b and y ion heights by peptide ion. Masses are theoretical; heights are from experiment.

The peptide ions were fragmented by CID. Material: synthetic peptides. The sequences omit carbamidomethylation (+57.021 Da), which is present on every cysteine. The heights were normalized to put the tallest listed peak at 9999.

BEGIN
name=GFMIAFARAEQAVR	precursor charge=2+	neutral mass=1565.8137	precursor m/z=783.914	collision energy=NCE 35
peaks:
ion 274.187: 471 y2
ion 336.138: 2824 b3
ion 345.224: 706 y3
ion 415.236: 471 y7++
ion 449.222: 941 b4
ion 450.754: 353 y8++
ion 473.283: 7997 y4
ion 520.259: 941 b5
ion 524.288: 823 y9++
ion 547.776: 353 b10++
ion 559.807: 706 y10++
ion 602.326: 1765 y5
ion 611.805: 353 b11++
ion 616.349: 706 y11++
ion 647.324: 706 b12++
ion 667.327: 941 b6
ion 673.363: 6586 y6
ion 681.869: 1882 y12++
ion 696.858: 118 b13++
ion 738.364: 588 b7
ion 755.403: 706 y13++
ion 829.464: 471 y7
ion 894.465: 2470 b8
ion 900.501: 588 y8
ion 965.503: 1059 b9
ion 1047.569: 588 y9
ion 1094.545: 9999 b10
ion 1118.607: 823 y10
ion 1222.604: 1765 b11
ion 1231.691: 235 y11
ion 1293.641: 3059 b12
ion 1392.709: 6469 b13
END

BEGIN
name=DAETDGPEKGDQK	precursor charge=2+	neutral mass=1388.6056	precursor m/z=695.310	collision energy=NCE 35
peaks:
ion 275.171: 1400 y2
ion 316.114: 300 b3
ion 352.682: 300 y6++
ion 390.198: 200 y3
ion 417.162: 200 b4
ion 429.719: 700 y8++
ion 447.220: 600 y4
ion 487.233: 400 y9++
ion 532.189: 400 b5
ion 537.757: 1600 y10++
ion 558.228: 300 b11++
ion 575.315: 600 y5
ion 589.210: 600 b6
ion 602.278: 400 y11++
ion 637.797: 1500 y12++
ion 686.263: 9999 b7
ion 801.410: 700 y7
ion 815.305: 200 b8
ion 858.432: 5097 y8
ion 973.458: 1000 y9
ion 1000.422: 400 b10
ion 1074.506: 700 y10
ion 1115.449: 3798 b11
ion 1243.507: 500 b12
END

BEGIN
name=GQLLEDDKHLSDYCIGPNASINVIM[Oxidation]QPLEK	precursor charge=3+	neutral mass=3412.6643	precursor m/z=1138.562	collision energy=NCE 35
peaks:
ion 381.197: 267 y6++
ion 389.239: 267 y3
ion 412.255: 533 b4
ion 450.227: 267 b8++
ion 486.292: 4133 y4
ion 487.273: 1733 y8++
ion 518.757: 133 b9++
ion 541.298: 666 b5
ion 575.299: 666 b10++
ion 600.836: 533 y10++
ion 614.351: 1600 y5
ion 618.815: 400 b11++
ion 644.352: 133 y11++
ion 656.325: 1067 b6
ion 676.328: 666 b12++
ion 679.871: 267 y12++
ion 757.860: 800 b13++
ion 761.386: 4399 y6
ion 771.352: 1466 b7
ion 785.419: 3867 y14++
ion 813.930: 4133 y15++
ion 837.875: 1733 b14++
ion 870.472: 2534 y16++
ion 874.470: 5732 y7
ion 894.417: 7465 b15++
ion 899.447: 1067 b8
ion 922.928: 6533 b16++
ion 950.487: 2400 y17++
ion 971.454: 1200 b17++
ion 973.539: 2400 y8
ion 1028.476: 3999 b18++
ion 1032.019: 1866 y18++
ion 1036.506: 933 b9
ion 1063.994: 8935 b19++
ion 1087.582: 9999 y9
ion 1089.532: 3332 y19++
ion 1107.510: 8798 b20++
ion 1149.590: 2666 b10
ion 1164.052: 2932 b21++
ion 1189.590: 666 y21++
ion 1200.666: 3999 y10
ion 1221.074: 1466 b22++
ion 1236.622: 1200 b11
ion 1258.120: 1200 y22++
ion 1270.608: 5331 b23++
ion 1287.698: 6401 y11
ion 1322.167: 1866 y23++
ion 1327.150: 5331 b24++
ion 1351.649: 3867 b12
ion 1358.735: 3466 y12
ion 1379.681: 2400 y24++
ion 1400.668: 3466 b25++
ion 1464.697: 8798 b26++
ion 1472.778: 1733 y13
ion 1501.715: 1733 y26++
ion 1513.223: 400 b27++
ion 1514.712: 1733 b13
ion 1558.257: 1866 y27++
ion 1569.830: 7065 y14
ion 1614.799: 267 y28++
ion 1626.852: 9730 y15
ion 1634.287: 3332 b29++
ion 1674.743: 1466 b14
ion 1739.936: 666 y16
ion 1787.827: 4267 b15
ion 1844.848: 2134 b16
ion 1899.967: 400 y17
END

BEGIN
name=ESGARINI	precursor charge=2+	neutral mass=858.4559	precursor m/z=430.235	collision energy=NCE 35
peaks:
ion 132.102: 3235 y1
ion 217.082: 588 b2
ion 246.145: 9999 y2
ion 258.169: 588 y4++
ion 322.198: 1471 y6++
ion 359.229: 2646 y3
ion 364.688: 2059 b7++
ion 365.714: 1765 y7++
ion 515.330: 2942 y4
ion 586.367: 294 y5
ion 614.326: 588 b6
ion 643.389: 2353 y6
ion 728.369: 1471 b7
ion 730.421: 1177 y7
END

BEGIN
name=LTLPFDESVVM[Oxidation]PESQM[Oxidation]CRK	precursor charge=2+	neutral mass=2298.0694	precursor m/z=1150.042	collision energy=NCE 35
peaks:
ion 687.371: 1538 b6
ion 806.860: 2307 y13++
ion 825.371: 2307 y6
ion 954.413: 7690 y7
ion 986.434: 7690 y16++
ion 1042.976: 1538 y17++
ion 1051.466: 9999 y8
ion 1076.989: 1538 b18++
ion 1101.583: 2307 b10
ion 1198.501: 3076 y9
ion 1248.618: 1538 b11
ion 1297.570: 2307 y10
ion 1396.638: 769 y11
ion 1483.670: 1538 y12
ion 1612.713: 3076 y13
END

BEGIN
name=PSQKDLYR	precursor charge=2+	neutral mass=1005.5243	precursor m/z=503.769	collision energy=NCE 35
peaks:
ion 175.119: 789 y1
ion 185.092: 658 b2
ion 278.640: 263 b5++
ion 313.151: 1053 b3
ion 338.182: 1448 y2
ion 347.698: 263 y5++
ion 411.727: 1316 y6++
ion 416.714: 132 b7++
ion 441.246: 1448 b4
ion 451.266: 9999 y3
ion 455.243: 9076 y7++
ion 556.273: 2368 b5
ion 566.293: 7367 y4
ion 669.357: 526 b6
ion 694.388: 6445 y5
ion 822.447: 3552 y6
ion 832.420: 1053 b7
ion 909.479: 2106 y7
END

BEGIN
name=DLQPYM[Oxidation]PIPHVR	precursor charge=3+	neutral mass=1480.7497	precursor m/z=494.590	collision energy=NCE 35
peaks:
ion 229.118: 500 b2
ion 357.177: 700 b3
ion 359.722: 200 y6++
ion 508.299: 200 y4
ion 563.297: 9999 y9++
ion 627.327: 1400 y10++
END